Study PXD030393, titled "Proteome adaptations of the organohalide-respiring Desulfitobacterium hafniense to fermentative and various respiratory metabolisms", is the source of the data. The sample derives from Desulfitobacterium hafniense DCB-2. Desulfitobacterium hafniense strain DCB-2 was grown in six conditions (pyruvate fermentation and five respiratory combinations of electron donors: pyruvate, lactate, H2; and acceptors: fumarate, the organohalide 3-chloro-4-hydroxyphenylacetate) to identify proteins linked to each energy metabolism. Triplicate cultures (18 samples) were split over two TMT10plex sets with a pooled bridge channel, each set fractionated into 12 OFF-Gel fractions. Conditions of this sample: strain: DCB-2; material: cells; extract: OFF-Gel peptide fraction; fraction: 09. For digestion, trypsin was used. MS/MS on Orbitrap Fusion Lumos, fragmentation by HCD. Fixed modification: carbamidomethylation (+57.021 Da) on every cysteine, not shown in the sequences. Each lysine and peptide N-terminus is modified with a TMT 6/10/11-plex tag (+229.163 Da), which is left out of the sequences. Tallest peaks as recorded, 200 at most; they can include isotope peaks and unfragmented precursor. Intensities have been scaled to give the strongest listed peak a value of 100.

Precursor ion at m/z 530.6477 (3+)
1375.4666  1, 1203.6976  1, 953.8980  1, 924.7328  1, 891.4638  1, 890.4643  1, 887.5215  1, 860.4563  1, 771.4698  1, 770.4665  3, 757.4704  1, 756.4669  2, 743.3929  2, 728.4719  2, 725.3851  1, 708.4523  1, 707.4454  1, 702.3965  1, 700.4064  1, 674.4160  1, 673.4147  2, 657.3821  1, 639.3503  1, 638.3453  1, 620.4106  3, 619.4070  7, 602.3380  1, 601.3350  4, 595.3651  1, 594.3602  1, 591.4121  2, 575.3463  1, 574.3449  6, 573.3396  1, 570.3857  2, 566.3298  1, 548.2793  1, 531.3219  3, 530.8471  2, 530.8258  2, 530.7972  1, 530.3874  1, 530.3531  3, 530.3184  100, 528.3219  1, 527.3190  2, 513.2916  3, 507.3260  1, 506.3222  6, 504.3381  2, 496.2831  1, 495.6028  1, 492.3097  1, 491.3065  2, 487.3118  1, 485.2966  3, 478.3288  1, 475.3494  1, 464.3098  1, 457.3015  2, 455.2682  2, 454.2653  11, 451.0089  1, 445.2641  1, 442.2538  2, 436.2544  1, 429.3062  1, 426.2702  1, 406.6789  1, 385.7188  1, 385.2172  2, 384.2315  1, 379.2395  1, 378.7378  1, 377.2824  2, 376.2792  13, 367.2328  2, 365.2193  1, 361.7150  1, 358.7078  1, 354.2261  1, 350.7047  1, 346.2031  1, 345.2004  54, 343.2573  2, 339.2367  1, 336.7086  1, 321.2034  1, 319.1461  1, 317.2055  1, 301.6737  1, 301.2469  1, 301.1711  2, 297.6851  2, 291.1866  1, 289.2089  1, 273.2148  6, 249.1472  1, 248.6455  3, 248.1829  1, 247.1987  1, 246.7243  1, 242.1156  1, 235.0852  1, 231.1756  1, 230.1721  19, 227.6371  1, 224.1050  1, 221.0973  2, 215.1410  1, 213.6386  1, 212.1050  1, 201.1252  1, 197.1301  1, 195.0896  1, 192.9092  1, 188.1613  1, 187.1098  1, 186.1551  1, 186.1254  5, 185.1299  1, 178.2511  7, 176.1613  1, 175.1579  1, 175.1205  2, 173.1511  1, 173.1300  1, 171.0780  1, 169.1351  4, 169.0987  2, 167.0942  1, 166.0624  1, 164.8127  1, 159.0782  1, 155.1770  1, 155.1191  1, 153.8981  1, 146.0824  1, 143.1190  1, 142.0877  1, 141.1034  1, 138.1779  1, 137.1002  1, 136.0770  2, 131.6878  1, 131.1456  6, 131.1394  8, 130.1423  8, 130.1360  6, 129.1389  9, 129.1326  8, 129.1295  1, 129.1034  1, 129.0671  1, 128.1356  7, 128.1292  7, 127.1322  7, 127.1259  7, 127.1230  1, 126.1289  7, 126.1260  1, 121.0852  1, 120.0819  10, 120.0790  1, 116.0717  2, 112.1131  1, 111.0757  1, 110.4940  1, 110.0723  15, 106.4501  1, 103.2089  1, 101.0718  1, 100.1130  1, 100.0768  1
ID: IYLHPVM[Oxidation]DK - 0.99
Modified residues: oxidation on M7
Protein: 4Fe-4S ferredoxin-type domain-containing protein (Dhaf_1875, B8FQM6)
Species: Desulfitobacterium hafniense
Observed mass: 1588.921 Da
Identified fragments: y1 +K at 376.2792, y2 +D at 491.3065, y3 +M[Oxidation] at 638.3453, b1 +I at 343.2573, b2 +Y at 506.3222, b3 +L at 619.4070, b4 +H at 756.4669, b4^2+ at 378.7378, y3-CH4SO at 574.3449, y4-CH4SO at 673.4147, y5-CH4SO at 770.4665, a2 at 478.3288, a3 at 591.4121, a4 at 728.4719, Imm-H at 110.0723, Imm-Y at 136.0770, cleaved tag at 230.1721, tag reporter at 126.1260, tag reporter at 126.1289, tag reporter at 127.1230, tag reporter at 127.1259, tag reporter at 127.1322, tag reporter at 128.1292, tag reporter at 128.1356, tag reporter at 129.1295, tag reporter at 129.1326, tag reporter at 129.1389, tag reporter at 130.1360, tag reporter at 130.1423, tag reporter at 131.1394, tag reporter at 131.1456, Imm-H isotope at 111.0757, cleaved tag isotope at 231.1756, y1 isotope at 377.2824, b4^2+ isotope at 379.2395, y2 isotope at 492.3097, b2 isotope at 507.3260, y3-CH4SO isotope at 575.3463, b3 isotope at 620.4106, y3 isotope at 639.3503, y4-CH4SO isotope at 674.4160, b4 isotope at 757.4704, y5-CH4SO isotope at 771.4698